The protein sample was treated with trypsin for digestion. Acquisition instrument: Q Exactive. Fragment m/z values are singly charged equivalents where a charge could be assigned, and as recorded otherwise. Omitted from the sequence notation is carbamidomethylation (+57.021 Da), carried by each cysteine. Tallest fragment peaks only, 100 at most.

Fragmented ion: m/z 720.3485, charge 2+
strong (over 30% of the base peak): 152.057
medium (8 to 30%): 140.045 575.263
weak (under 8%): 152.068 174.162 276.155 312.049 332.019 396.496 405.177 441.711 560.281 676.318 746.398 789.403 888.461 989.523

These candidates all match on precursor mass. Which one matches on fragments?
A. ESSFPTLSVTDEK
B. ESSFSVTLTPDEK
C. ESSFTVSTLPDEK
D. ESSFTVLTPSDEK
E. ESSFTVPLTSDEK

Option: D; peptide: ESSFTVLTPSDEK. For the b and y ions, the match counts are 2 for A, 2 for B, 4 for C, 6 for D and 4 for E.

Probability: 0.99
Peaks accounted for:
276.16 → y(2)
560.28 → y(10)-NH3²⁺
575.26 → y(5)
676.32 → y(6)
789.40 → y(7)
888.46 → y(8)
989.52 → y(9)